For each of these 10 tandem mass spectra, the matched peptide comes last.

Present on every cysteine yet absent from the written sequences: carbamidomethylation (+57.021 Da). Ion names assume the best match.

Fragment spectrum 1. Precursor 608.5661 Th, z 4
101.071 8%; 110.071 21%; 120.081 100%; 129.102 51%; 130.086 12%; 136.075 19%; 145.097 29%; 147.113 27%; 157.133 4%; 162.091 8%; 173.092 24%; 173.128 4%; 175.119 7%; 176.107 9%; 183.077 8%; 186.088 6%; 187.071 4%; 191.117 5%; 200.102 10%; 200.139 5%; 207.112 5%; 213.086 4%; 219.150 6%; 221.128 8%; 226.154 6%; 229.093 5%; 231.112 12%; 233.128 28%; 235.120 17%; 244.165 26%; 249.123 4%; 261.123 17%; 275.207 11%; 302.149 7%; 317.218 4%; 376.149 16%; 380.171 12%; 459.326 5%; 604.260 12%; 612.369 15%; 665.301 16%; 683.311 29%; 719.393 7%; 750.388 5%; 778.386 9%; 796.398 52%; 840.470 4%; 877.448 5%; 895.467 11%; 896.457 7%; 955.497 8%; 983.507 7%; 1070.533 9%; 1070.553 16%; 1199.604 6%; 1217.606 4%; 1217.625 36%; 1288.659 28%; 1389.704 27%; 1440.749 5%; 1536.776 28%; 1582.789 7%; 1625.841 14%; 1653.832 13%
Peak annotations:
m/z 101.07: imm Q
m/z 110.07: imm H
m/z 120.08: imm F
m/z 129.10: y1-H2O
m/z 130.09: y1-NH3
m/z 136.08: imm Y
m/z 145.10: int TA-CO
m/z 147.11: y1
m/z 173.09: int TA
m/z 187.07: int GE
m/z 221.13: int FT-CO
m/z 231.11: int FT-H2O
m/z 233.13: int PY-CO
m/z 235.12: b2
m/z 249.12: int FT
m/z 261.12: int PY
m/z 275.21: y2
m/z 380.17: b3-H2O
m/z 459.33: y4
m/z 665.30: b6-H2O
m/z 683.31: b6
m/z 778.39: b7-H2O
m/z 796.40: b7
m/z 877.45: b8-H2O
m/z 895.47: b8
m/z 1070.55: y10
m/z 1199.60: y11-H2O
m/z 1217.63: y11
m/z 1288.66: y12
m/z 1389.70: y13
m/z 1536.78: y14
Possible identities:
  HPYVGELVFTAFSGSHQDAIKK (99%)
Modifications: none; Calculated mass: 2430.2332 Da; Intensity explained: 72%

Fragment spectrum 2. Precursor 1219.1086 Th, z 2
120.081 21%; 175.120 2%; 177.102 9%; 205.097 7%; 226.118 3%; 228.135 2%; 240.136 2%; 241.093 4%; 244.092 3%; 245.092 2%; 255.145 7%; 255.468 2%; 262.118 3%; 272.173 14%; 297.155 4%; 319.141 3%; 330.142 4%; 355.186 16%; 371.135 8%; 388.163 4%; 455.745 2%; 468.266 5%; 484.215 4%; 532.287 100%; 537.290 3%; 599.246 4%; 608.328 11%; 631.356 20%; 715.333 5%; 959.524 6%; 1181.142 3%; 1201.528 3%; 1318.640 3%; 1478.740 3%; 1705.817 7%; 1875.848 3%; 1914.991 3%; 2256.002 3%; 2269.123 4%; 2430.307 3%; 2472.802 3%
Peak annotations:
m/z 120.08: imm F
m/z 175.12: y1
m/z 228.14: int LN
m/z 244.09: int NE
m/z 245.09: b2-NH3
m/z 255.15: y2-NH3
m/z 262.12: b2
m/z 272.17: y2
m/z 319.14: b3
m/z 388.16: b4-H2O
m/z 532.29: y4
m/z 631.36: y5
m/z 715.33: b7-NH3
m/z 959.52: y8
Possible identities:
  FNGSLNVDLNEFQTNLVPYPR (90%)
Modifications: none; Calculated mass: 2436.2074 Da; Intensity explained: 61%; Protein match: Tubulin alpha chain (DASC09_039310, A0AAV5QPW4); Protein positions: 245-265

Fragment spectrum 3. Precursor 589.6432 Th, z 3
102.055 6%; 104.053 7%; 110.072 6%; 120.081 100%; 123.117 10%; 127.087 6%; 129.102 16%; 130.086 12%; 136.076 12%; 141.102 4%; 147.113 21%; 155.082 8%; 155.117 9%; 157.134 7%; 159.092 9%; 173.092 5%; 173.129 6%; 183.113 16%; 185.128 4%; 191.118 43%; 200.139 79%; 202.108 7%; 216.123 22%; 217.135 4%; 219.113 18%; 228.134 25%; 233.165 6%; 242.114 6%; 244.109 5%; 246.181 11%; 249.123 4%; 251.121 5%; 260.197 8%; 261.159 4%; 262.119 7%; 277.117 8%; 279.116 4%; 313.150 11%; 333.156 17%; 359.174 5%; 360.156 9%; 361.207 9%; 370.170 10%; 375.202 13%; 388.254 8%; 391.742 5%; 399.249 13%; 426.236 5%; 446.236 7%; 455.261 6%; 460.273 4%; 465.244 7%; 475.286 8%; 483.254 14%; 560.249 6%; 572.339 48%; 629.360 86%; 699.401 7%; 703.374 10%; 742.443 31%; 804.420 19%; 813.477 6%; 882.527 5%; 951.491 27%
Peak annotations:
m/z 102.06: imm E
m/z 104.05: imm M
m/z 120.08: imm F
m/z 127.09: int GP-CO
m/z 129.10: y1-H2O
m/z 130.09: y1-NH3
m/z 147.11: y1
m/z 155.08: int GP
m/z 157.13: int AI-CO
m/z 173.09: int TA
m/z 185.13: int AI
m/z 191.12: a2
m/z 200.14: int NL-CO
m/z 219.11: b2
m/z 228.13: int NL
m/z 242.11: int GPS
m/z 249.12: int FE-CO
m/z 251.12: int MF-CO
m/z 260.20: y2
m/z 262.12: int FN
m/z 277.12: int FE
m/z 279.12: int MF
m/z 313.15: int PSGA
m/z 333.16: b3
m/z 359.17: int NLM
m/z 375.20: int FNL
m/z 388.25: y4
m/z 426.24: int PSGAL
m/z 446.24: b4
m/z 475.29: y5
m/z 560.25: b5-NH3
m/z 572.34: y6
m/z 629.36: y7
m/z 742.44: y8
m/z 813.48: y9
Possible identities:
  AFNLMFETAIGPSGALK (99%)
Modifications: none; Calculated mass: 1765.9073 Da; Intensity explained: 70%; Protein match: glycine--tRNA ligase (DASC09_035270, A0AAV5QNU7); Protein positions: 283-299

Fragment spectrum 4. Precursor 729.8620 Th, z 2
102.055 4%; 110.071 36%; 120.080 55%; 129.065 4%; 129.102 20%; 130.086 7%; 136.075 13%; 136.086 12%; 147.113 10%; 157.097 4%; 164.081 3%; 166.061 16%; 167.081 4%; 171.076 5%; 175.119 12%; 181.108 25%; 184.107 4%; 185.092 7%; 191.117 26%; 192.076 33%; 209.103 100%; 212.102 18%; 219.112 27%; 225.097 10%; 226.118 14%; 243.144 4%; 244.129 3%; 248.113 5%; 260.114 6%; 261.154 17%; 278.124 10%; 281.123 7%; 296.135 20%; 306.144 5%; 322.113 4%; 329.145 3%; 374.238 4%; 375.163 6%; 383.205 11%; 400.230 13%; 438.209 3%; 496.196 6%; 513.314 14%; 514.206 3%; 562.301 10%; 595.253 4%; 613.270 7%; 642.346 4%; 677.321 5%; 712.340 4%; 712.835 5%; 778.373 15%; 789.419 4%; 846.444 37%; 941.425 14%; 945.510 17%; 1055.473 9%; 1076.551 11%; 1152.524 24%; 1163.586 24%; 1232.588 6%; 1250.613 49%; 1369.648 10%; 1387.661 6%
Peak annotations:
m/z 102.06: imm E
m/z 110.07: imm H
m/z 120.08: imm F
m/z 129.10: int VG-CO
m/z 157.10: int VG
m/z 175.12: y1
m/z 181.11: a2
m/z 209.10: b2
m/z 225.10: int HS
m/z 226.12: int PQ
m/z 278.12: b3-H2O
m/z 296.14: b3
m/z 383.21: y3-NH3
m/z 400.23: y3
m/z 496.20: b5-H2O
m/z 513.31: y4
m/z 514.21: b5
m/z 613.27: b6
m/z 642.35: y5
m/z 789.42: y6
m/z 846.44: y7
m/z 945.51: y8
m/z 1076.55: y9
m/z 1163.59: y10
m/z 1232.59: y11-H2O
m/z 1250.61: y11
m/z 1369.65: y12-H2O
m/z 1387.66: y12
Possible identities:
  AHSSMVGFELPQR (99%)
Modifications: none; Calculated mass: 1457.7085 Da; Intensity explained: 61%; Protein match: Phosphoglycerate kinase (DASC09_031200, A0AAV5QN90); Protein positions: 170-182

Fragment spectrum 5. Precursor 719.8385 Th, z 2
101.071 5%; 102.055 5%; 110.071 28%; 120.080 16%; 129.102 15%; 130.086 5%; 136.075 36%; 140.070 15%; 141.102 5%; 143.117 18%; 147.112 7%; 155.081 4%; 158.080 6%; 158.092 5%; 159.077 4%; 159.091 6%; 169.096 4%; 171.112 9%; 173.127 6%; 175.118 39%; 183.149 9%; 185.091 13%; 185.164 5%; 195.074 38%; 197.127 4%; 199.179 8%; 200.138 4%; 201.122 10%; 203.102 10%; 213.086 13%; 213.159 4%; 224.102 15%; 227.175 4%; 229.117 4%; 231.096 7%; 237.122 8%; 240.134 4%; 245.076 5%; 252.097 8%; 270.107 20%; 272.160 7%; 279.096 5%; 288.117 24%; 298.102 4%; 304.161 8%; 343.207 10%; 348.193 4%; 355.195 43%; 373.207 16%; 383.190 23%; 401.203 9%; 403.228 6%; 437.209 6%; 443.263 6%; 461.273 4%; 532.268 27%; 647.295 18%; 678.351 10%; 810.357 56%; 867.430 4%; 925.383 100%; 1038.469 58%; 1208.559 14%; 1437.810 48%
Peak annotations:
m/z 102.06: a1
m/z 136.08: imm Y
m/z 143.12: int GI-CO
m/z 158.09: y1-NH3
m/z 159.08: int TG
m/z 171.11: int GI
m/z 175.12: y1
m/z 199.18: int II-CO
m/z 201.12: int ID-CO
m/z 203.10: a2
m/z 213.09: b2-H2O
m/z 227.18: int II
m/z 229.12: int ID
m/z 231.10: b2
m/z 245.08: int DE
m/z 270.11: b3-H2O
m/z 272.16: int TGI
m/z 279.10: int DY
m/z 288.12: b3
m/z 304.16: y2
m/z 373.21: a4
m/z 383.19: b4-H2O
m/z 401.20: b4
m/z 403.23: y3
m/z 532.27: y4
m/z 647.30: y5
m/z 810.36: y6
m/z 925.38: y7
m/z 1038.47: y8
Possible identities:
  ETGIIDYDEVER (99%)
Modifications: none; Calculated mass: 1437.6624 Da; Intensity explained: 59%

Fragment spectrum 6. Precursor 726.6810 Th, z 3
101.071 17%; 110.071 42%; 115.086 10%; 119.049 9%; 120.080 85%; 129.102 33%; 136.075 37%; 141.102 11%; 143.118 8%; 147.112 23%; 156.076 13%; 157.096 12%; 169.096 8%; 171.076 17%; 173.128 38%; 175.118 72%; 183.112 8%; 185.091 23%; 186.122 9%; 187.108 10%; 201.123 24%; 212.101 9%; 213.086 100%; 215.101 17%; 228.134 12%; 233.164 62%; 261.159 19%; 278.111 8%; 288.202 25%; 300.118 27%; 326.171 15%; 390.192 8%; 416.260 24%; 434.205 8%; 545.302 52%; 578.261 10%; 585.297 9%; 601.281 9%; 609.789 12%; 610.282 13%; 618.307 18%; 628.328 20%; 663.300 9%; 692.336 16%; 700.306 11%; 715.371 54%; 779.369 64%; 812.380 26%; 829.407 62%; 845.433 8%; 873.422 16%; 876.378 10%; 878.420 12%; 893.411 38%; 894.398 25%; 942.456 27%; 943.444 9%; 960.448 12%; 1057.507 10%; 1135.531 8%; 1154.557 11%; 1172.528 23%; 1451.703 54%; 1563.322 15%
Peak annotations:
m/z 101.07: imm Q
m/z 110.07: imm H
m/z 120.08: imm F
m/z 157.10: int SP-CO
m/z 173.13: int LS-CO
m/z 175.12: y1
m/z 183.11: int LS-H2O
m/z 185.09: int SP
m/z 201.12: int LS
m/z 213.09: int PD
m/z 228.13: int LN
m/z 233.16: a2
m/z 261.16: b2
m/z 288.20: y2
m/z 300.12: int SPD
m/z 326.17: int PDL
m/z 390.19: y6++
m/z 416.26: y3
m/z 545.30: y4
m/z 601.28: y10-NH3++
m/z 609.79: y10++
m/z 692.34: y5
m/z 715.37: y6-CH4SO
m/z 779.37: y6
m/z 845.43: a8
m/z 873.42: b8
m/z 876.38: y7-NH3
m/z 893.41: y7
m/z 960.45: b9
m/z 1057.51: b10
m/z 1172.53: b11
Possible identities:
  IFTM[Oxidation]HGGLSPDLNSM[Oxidation]EQIR (99%)
Modifications: oxidation on M4 and oxidation on M15; Calculated mass: 2177.0245 Da; Intensity explained: 62%; Protein match: Serine/threonine-protein phosphatase (DASC09_003850, A0AAV5QF20); Protein positions: 169-187

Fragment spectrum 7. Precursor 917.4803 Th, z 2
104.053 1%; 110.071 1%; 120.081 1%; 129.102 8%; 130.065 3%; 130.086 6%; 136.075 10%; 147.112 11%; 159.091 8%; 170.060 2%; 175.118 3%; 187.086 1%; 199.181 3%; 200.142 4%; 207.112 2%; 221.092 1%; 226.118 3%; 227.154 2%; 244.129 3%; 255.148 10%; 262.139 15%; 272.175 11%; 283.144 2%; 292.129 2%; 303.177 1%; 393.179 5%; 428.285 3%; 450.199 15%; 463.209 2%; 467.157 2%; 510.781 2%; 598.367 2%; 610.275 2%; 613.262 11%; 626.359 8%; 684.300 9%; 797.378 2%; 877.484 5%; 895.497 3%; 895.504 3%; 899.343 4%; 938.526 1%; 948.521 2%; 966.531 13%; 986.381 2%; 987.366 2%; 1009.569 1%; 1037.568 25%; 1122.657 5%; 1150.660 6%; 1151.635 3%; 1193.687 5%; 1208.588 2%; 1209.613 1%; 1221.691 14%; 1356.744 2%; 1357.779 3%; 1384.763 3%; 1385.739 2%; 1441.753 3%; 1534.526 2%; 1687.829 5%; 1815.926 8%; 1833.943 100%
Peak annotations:
m/z 104.05: imm M
m/z 129.10: y1-H2O
m/z 130.09: y1-NH3
m/z 136.08: imm Y
m/z 147.11: y1
m/z 221.09: int YG
m/z 244.13: y2-H2O
m/z 262.14: y2
m/z 292.13: int AYG
m/z 393.18: y3
m/z 450.20: y4
m/z 467.16: int YGMD
m/z 598.37: a5
m/z 613.26: y5
m/z 626.36: b5
m/z 684.30: y6
m/z 797.38: y7
m/z 877.48: b8-H2O
m/z 895.50: b8
m/z 948.52: b9-H2O
m/z 966.53: b9
m/z 1009.57: a10
m/z 1037.57: b10
m/z 1122.66: a11
m/z 1150.66: b11
m/z 1193.69: a12
m/z 1208.59: y12
m/z 1221.69: b12
m/z 1384.76: b13
m/z 1687.83: b16
m/z 1833.94: precursor
Possible identities:
  RIINEPTAAALAYGMDK (99%)
Modifications: none; Calculated mass: 1832.9455 Da; Intensity explained: 75%

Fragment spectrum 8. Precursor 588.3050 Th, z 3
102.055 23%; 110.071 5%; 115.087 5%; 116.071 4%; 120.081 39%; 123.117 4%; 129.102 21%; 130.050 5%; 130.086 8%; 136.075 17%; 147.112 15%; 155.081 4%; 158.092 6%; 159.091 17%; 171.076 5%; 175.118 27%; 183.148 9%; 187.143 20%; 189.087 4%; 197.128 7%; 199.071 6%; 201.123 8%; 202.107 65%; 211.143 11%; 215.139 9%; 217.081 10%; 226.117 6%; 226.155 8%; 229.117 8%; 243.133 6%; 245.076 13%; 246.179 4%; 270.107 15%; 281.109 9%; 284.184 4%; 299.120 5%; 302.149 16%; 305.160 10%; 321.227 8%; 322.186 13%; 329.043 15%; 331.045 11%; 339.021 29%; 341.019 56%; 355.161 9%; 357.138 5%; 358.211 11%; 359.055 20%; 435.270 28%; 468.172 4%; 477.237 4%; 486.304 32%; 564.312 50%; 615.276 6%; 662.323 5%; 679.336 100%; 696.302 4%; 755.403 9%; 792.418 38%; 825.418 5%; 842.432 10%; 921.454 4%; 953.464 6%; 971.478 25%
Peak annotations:
m/z 102.06: imm E
m/z 120.08: imm F
m/z 155.08: int PG
m/z 158.09: y1-NH3
m/z 175.12: y1
m/z 183.15: int PL-CO
m/z 189.09: int SE-CO
m/z 199.07: int SE-H2O
m/z 201.12: int ID-CO
m/z 211.14: int PL
m/z 215.14: int EI-CO
m/z 217.08: int SE
m/z 226.16: b2
m/z 229.12: int ID
m/z 243.13: int EI
m/z 245.08: int DE
m/z 270.11: int PGD
m/z 302.15: int FPG
m/z 305.16: y2-NH3
m/z 321.23: b3-H2O
m/z 322.19: y2
m/z 357.14: int PGDS
m/z 358.21: int PLF
m/z 435.27: y3
m/z 477.24: b9-H2O++
m/z 486.30: b4
m/z 564.31: y4
m/z 679.34: y5
m/z 755.40: b7
m/z 792.42: y6
m/z 825.42: b8-NH3
m/z 842.43: b8
m/z 921.45: y7
m/z 953.46: b9-H2O
m/z 971.48: b9
Possible identities:
  KPLFPGDSEIDEIFR (99%)
Modifications: none; Calculated mass: 1761.8938 Da; Intensity explained: 60%; Protein match: Cyclin-dependent kinase 1 (DASC09_031470, A0AAV5QMH8); Protein positions: 206-220

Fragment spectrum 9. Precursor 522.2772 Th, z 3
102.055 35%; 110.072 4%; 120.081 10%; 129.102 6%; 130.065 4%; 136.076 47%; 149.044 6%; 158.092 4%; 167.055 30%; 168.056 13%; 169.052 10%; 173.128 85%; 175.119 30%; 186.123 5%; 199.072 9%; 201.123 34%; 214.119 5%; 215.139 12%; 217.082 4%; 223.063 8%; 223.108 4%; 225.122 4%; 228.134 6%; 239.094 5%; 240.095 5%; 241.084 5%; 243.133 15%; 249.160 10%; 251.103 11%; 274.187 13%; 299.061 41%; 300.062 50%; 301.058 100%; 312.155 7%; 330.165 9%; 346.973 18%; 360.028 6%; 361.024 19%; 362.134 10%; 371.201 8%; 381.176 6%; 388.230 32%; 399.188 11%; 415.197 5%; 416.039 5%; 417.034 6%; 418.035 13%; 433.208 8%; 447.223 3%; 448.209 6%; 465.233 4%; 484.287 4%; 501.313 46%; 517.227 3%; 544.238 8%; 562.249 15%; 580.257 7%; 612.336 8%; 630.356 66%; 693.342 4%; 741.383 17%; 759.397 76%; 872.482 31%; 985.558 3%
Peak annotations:
m/z 102.06: imm E
m/z 136.08: imm Y
m/z 158.09: y1-NH3
m/z 173.13: a2
m/z 175.12: y1
m/z 186.12: int NV-CO
m/z 199.07: int ES-H2O
m/z 201.12: b2
m/z 214.12: int NV
m/z 215.14: int LE-CO
m/z 217.08: int ES
m/z 223.11: int SY-CO
m/z 225.12: int LE-H2O
m/z 228.13: int LN
m/z 243.13: int LE
m/z 251.10: int SY
m/z 274.19: y2
m/z 312.16: b3-H2O
m/z 330.17: b3
m/z 371.20: y3-NH3
m/z 388.23: y3
m/z 399.19: b4-H2O
m/z 484.29: y4-NH3
m/z 501.31: y4
m/z 562.25: b5-H2O
m/z 580.26: b5
m/z 630.36: y5
m/z 693.34: b6
m/z 741.38: y6-H2O
m/z 759.40: y6
m/z 872.48: y7
m/z 985.56: y8
Possible identities:
  SLESYILEELNVR (99%)
Modifications: none; Calculated mass: 1563.8144 Da; Intensity explained: 60%; Protein match: Isoleucine--tRNA ligase, cytoplasmic (DASC09_033390, A0AAV5QNI8); Protein positions: 868-880

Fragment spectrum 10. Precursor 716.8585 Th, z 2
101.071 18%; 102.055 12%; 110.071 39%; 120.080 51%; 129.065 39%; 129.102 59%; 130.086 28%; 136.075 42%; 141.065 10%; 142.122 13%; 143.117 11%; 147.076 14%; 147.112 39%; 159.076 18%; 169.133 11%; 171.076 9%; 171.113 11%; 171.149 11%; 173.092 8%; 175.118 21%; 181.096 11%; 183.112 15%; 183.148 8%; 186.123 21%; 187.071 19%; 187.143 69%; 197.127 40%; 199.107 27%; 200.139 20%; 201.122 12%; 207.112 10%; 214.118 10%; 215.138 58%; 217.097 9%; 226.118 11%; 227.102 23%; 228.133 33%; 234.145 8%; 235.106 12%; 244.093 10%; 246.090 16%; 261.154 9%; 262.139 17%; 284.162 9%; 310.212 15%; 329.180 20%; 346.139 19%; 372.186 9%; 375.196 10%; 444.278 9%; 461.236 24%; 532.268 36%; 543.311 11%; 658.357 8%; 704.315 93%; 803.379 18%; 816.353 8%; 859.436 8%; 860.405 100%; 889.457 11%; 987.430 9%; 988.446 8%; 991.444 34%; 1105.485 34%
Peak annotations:
m/z 101.07: imm Q
m/z 129.10: y1-H2O
m/z 130.09: y1-NH3
m/z 147.11: y1
m/z 159.08: int DA-CO
m/z 187.07: int DA
m/z 187.14: a2
m/z 197.13: b2-H2O
m/z 200.14: int LN-CO
m/z 214.12: int GVG
m/z 215.14: b2
m/z 228.13: int LN
m/z 244.09: int QD
m/z 246.09: int NM
m/z 262.14: y2
m/z 310.21: b3-H2O
m/z 329.18: int TLN
m/z 372.19: y3-H2O
m/z 461.24: y4
m/z 532.27: y5
m/z 704.32: y7
m/z 803.38: y8
m/z 860.41: y9
m/z 991.44: y10
m/z 1105.49: y11
Possible identities:
  ITLNMGVGDAAQDK (99%)
Modifications: none; Calculated mass: 1431.7028 Da; Intensity explained: 59%

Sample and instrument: Peptides were produced with trypsin as the protease. Instrument = Q Exactive. Fragment peaks have been charge-reduced to 1+ wherever their charge could be determined.